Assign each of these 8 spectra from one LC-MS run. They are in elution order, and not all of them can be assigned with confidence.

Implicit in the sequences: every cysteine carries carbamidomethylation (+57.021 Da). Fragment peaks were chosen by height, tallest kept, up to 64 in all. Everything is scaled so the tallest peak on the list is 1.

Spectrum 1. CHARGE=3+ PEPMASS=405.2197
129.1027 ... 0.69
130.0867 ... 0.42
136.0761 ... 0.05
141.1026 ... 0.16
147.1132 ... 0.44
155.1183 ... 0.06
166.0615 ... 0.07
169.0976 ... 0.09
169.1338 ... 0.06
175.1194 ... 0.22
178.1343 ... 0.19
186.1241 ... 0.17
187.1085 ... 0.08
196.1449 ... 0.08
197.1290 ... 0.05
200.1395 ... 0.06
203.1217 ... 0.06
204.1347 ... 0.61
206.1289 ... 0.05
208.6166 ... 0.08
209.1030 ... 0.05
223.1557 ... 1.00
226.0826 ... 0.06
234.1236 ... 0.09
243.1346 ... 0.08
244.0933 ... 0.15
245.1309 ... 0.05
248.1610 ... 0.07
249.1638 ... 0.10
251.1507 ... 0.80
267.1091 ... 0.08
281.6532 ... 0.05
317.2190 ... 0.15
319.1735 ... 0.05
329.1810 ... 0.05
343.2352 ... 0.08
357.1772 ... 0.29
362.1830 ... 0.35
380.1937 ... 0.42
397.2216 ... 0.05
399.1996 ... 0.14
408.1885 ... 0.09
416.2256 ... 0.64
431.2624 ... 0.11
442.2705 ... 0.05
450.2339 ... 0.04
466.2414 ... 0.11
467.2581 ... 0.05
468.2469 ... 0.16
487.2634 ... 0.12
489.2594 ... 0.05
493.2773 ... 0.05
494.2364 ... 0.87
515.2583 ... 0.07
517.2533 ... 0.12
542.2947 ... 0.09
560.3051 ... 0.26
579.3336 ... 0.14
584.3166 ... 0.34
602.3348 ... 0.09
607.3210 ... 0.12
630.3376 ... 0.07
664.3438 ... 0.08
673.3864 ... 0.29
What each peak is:
| m/z | ion |
|---|---|
| 175.1194 | y1 +R |
| 319.1735 | y3 +GS |
| 416.2256 | y4 +P |
| 208.6166 | y4(2+) |
| 487.2634 | y5 +A |
| 584.3166 | y6 +P |
| 251.1507 | b2 +LH |
| 380.1937 | b3 +E |
| 493.2773 | b4 +L |
| 630.3376 | b5 +H |
| 399.1996 | y4-17 |
| 362.1830 | b3-18 |
| 223.1557 | a2 |
| 517.2533 | HELH internal |
Suggested sequence: LHELHPAPGSR (0.99)
Share of listed intensity explained: 37%
Backbone bonds with an ion: 8 of 10

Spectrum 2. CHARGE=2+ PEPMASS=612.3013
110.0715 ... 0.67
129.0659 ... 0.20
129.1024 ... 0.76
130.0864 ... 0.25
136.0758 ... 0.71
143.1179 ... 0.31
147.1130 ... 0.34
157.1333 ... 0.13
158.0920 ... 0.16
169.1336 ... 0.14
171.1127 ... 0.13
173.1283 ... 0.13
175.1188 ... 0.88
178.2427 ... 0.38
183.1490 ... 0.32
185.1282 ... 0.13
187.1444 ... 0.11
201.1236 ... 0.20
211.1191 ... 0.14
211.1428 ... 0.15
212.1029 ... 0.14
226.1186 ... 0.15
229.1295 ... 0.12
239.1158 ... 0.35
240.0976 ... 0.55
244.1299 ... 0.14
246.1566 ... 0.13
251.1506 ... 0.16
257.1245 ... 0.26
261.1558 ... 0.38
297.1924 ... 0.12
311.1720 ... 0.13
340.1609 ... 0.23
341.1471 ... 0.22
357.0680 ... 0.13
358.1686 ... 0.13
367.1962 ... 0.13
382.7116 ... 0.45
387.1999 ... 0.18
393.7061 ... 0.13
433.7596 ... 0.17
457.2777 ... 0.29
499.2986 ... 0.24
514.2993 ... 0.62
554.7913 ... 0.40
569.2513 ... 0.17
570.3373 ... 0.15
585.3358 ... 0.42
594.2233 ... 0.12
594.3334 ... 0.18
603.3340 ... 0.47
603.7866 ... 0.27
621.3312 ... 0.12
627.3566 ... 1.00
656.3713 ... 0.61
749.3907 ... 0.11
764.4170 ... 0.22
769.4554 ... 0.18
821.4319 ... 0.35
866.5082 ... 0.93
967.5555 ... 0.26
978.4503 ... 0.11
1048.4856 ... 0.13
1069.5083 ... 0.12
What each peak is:
| m/z | ion |
|---|---|
| 175.1188 | y1 +R |
| 246.1566 | y2 +A |
| 499.2986 | y5 +GPV |
| 570.3373 | y6 +A |
| 627.3566 | y7 +G |
| 764.4170 | y8 +H |
| 382.7116 | y8(2+) |
| 821.4319 | y9 +G |
| 240.0976 | b3 +AN(-17.03)A |
| 978.4503 | b11 |
| 158.0920 | y1-17 |
| 229.1295 | y2-17 |
| 212.1029 | a3 |
| 603.7866 | prec-17(2+) |
| 226.1186 | AGP internal |
| 110.0715 | imm H |
| 136.0758 | imm Y |
Suggested sequence: AN(-17.03)AYGHGAGPVAR (0.70); else other (0.30)

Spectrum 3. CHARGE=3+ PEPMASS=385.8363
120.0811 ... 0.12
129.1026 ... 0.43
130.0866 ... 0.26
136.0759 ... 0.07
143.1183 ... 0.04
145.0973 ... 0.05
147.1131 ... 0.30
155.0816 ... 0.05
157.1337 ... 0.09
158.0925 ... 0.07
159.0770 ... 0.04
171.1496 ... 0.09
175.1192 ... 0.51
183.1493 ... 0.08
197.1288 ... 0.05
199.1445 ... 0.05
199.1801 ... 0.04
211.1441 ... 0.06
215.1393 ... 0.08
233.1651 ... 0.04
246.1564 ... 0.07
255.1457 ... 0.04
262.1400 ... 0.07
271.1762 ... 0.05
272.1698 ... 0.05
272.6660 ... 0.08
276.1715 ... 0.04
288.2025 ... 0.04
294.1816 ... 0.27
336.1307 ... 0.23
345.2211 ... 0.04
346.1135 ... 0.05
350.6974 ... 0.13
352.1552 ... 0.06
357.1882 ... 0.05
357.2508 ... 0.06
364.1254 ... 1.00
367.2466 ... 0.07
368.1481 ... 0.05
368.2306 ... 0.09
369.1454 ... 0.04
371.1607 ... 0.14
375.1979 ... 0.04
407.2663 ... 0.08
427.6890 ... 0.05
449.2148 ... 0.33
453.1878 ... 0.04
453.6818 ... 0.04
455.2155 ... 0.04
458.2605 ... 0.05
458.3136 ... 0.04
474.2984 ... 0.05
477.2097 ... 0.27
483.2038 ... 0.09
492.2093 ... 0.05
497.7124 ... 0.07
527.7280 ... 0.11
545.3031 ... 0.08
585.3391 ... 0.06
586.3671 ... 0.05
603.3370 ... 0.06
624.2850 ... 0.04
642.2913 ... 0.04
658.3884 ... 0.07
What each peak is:
| m/z | ion |
|---|---|
| 175.1192 | y1 +R |
| 246.1564 | y2 +A |
| 375.1979 | y3 +E |
| 427.6890 | y7(2+) |
| 492.2093 | y8(2+) +E |
| 527.7280 | y9(2+) +A |
| 352.1552 | y9(3+) |
| 158.0925 | y1-17 |
| 357.1882 | y3-18 |
| 483.2038 | y8-18(2+) |
| 155.0816 | b2-18 |
| 145.0973 | a2 |
Suggested sequence: TAEQALEEAR with a calcium ion in place of two protons (+37.947 Da) (unlocalised) (0.90)

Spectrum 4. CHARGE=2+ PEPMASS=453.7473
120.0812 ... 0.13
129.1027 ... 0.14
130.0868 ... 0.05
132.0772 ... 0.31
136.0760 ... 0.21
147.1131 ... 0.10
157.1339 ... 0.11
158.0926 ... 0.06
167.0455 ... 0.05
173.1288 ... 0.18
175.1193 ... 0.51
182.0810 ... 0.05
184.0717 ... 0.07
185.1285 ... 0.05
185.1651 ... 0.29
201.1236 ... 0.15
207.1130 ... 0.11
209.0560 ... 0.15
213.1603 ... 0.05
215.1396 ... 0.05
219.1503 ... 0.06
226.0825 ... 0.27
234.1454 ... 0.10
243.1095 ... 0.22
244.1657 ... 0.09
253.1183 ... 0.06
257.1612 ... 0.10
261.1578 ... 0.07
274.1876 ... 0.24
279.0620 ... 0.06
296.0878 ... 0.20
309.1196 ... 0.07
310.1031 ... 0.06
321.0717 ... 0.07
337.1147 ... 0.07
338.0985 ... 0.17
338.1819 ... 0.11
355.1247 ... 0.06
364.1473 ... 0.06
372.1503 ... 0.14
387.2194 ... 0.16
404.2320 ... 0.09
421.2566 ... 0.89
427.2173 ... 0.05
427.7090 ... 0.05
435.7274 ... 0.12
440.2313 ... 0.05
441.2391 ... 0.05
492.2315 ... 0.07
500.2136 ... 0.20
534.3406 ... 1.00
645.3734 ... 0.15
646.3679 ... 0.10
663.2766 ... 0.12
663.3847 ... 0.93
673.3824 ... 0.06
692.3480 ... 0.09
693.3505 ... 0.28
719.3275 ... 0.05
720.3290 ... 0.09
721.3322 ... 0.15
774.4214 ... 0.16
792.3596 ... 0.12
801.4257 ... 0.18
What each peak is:
| m/z | ion |
|---|---|
| 175.1193 | y1 +R |
| 274.1876 | y2 +V |
| 421.2566 | y3 +F |
| 534.3406 | y4 +I |
| 663.3847 | y5 +E |
| 243.1095 | b2 +NQ |
| 372.1503 | b3 +E |
| 158.0926 | y1-17 |
| 257.1612 | y2-17 |
| 404.2320 | y3-17 |
| 645.3734 | y5-18 |
| 774.4214 | y6-17 |
| 387.2194 | y6-18(2+) |
| 226.0825 | b2-17 |
| 355.1247 | b3-17 |
| 261.1578 | IF internal |
| 120.0812 | imm F |
Suggested sequence: NQEIFVR as its M+1 isotope (0.99)
Share of listed intensity explained: 50%
Backbone bonds with an ion: 5 of 6

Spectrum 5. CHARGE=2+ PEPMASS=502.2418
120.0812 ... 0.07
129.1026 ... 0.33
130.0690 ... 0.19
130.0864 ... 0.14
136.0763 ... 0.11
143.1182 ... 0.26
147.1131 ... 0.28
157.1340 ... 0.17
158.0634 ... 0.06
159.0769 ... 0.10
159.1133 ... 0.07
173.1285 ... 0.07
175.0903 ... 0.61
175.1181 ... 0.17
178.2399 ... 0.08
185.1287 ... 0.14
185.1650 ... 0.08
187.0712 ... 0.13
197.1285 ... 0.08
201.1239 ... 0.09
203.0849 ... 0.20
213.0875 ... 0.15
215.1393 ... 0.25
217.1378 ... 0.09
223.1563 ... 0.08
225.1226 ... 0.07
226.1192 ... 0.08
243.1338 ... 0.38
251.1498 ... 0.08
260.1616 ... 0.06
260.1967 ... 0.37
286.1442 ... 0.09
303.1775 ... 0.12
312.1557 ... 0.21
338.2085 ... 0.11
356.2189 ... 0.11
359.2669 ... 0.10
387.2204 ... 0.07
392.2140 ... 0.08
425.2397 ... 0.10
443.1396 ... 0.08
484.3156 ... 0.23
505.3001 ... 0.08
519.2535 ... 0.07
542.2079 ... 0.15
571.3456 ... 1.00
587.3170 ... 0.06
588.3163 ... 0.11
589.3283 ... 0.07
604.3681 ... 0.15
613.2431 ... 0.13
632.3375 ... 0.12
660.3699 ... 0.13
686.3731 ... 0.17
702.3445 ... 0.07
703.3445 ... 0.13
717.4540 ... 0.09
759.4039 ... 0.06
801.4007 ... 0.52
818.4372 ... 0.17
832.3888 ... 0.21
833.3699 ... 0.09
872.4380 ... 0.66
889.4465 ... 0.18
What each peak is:
| m/z | ion |
|---|---|
| 147.1131 | y1 +K |
| 260.1967 | y2 +L |
| 359.2669 | y3 +V |
| 571.3456 | y5 +PD |
| 686.3731 | y6 +D |
| 801.4007 | y7 +D |
| 872.4380 | y8 +A |
| 203.0849 | b2 +MA |
| 129.1026 | y1-18 |
| 130.0864 | y1-17 |
| 175.0903 | a2 |
| 312.1557 | PDV internal |
| 425.2397 | PDVL internal |
| 443.1396 | DDPD internal |
Suggested sequence: MADDPDVLK (0.99)
Share of listed intensity explained: 44%
Backbone bonds with an ion: 7 of 8

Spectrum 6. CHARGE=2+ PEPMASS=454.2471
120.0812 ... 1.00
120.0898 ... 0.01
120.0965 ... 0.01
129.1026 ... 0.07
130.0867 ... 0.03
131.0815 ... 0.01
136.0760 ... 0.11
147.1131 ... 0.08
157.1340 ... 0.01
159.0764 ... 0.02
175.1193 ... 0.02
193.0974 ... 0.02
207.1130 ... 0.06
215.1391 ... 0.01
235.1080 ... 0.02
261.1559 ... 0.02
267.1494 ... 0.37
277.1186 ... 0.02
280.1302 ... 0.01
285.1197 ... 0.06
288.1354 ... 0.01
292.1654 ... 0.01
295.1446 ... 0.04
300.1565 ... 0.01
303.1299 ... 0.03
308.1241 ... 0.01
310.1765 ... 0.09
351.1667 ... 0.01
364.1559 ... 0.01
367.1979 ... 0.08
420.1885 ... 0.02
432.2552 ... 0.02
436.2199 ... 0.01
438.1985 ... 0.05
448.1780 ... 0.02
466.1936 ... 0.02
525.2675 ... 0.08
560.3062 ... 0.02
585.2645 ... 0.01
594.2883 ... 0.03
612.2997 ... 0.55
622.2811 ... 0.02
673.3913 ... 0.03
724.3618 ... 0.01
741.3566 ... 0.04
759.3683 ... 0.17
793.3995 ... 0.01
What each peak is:
| m/z | ion |
|---|---|
| 147.1131 | y1 +K |
| 261.1559 | y2 +N |
| 560.3062 | y5 +N(+0.98)AI |
| 673.3913 | y6 +L |
| 235.1080 | b2 +AY |
| 129.1026 | y1-18 |
| 130.0867 | y1-17 |
| 207.1130 | a2 |
| 136.0760 | imm Y |
Suggested sequence: AYLN(+0.98)AINK (0.55); else other (0.45)

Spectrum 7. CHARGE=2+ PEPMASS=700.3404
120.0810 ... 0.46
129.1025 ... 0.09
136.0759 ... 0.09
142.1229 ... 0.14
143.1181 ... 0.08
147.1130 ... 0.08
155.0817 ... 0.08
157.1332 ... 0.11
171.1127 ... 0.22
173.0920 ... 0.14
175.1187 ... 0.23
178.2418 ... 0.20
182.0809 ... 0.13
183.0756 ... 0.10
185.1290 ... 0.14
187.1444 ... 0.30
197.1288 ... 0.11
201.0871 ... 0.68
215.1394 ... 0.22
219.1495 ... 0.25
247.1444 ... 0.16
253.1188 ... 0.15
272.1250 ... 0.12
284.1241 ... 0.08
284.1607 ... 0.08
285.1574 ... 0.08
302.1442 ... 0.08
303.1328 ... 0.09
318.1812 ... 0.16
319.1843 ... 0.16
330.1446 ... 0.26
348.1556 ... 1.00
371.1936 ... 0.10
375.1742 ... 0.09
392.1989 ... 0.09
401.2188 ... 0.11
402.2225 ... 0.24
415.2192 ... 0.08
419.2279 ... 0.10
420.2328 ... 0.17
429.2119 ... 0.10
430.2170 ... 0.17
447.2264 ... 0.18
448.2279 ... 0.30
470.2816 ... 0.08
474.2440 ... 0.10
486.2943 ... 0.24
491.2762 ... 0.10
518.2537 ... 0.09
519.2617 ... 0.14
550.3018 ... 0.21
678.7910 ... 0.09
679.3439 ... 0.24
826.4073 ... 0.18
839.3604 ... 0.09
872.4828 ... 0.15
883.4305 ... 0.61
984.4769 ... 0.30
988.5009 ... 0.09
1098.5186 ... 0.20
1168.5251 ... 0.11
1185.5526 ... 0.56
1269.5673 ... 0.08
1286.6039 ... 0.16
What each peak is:
| m/z | ion |
|---|---|
| 175.1187 | y1 +R |
| 550.3018 | y4 +FVE |
| 679.3439 | y5 +E |
| 826.4073 | y6 +F |
| 883.4305 | y7 +G |
| 984.4769 | y8 +T |
| 1098.5186 | y9 +N |
| 1185.5526 | y10 +S |
| 1286.6039 | y11 +T |
| 215.1394 | b2 +IT |
| 1168.5251 | y10-17 |
| 1269.5673 | y11-17 |
| 197.1288 | b2-18 |
| 284.1607 | b3-18 |
| 187.1444 | a2 |
| 120.0810 | imm F |
Suggested sequence: ITSNTGFEFVER (0.90)
Share of listed intensity explained: 34%
Backbone bonds with an ion: 9 of 11

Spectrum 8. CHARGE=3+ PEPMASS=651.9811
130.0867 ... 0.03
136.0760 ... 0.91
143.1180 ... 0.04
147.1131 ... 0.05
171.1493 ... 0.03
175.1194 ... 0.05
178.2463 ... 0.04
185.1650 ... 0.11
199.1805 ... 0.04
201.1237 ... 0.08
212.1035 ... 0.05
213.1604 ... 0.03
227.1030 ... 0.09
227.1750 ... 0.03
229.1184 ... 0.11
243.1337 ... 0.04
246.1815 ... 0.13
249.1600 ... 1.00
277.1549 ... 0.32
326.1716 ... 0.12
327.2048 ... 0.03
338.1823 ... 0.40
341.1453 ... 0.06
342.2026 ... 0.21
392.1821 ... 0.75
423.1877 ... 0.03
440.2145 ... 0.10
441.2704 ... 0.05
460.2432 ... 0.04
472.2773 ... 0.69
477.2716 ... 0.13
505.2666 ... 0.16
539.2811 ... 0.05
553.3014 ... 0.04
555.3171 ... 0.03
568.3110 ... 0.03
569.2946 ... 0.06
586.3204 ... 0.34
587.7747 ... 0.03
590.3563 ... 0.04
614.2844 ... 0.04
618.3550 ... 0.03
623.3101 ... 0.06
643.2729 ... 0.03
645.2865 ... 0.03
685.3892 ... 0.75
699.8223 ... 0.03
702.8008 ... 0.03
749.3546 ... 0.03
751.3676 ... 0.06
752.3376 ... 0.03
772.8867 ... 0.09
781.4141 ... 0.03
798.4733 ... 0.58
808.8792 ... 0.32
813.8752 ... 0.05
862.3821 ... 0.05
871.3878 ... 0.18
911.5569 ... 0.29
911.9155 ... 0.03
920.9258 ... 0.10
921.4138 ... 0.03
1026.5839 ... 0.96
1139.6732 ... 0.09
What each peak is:
| m/z | ion |
|---|---|
| 175.1194 | y1 +R |
| 338.1823 | y2 +Y |
| 643.2729 | y11(2+) |
| 699.8223 | y12(2+) +L |
| 749.3546 | y13(2+) +V |
| 813.8752 | y14(2+) +E |
| 871.3878 | y15(2+) +D |
| 920.9258 | y16(2+) +V |
| 614.2844 | y16(3+) |
| 213.1604 | b2 +IV |
| 862.3821 | y15-18(2+) |
| 911.9155 | y16-18(2+) |
| 185.1650 | a2 |
| 136.0760 | imm Y |
Suggested sequence: IVDEVLAANPNVVEDYR + a calcium ion in place of two protons (+37.947 Da) (site open) (0.35); else other (0.65)

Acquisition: The sample was taken from Moorella thermoacetica ATCC 39073. Conditions of this sample: strain: ATCC 39073. Digestion of the proteins employed trypsin. Instrument = Orbitrap Fusion Lumos; fragmentation = HCD.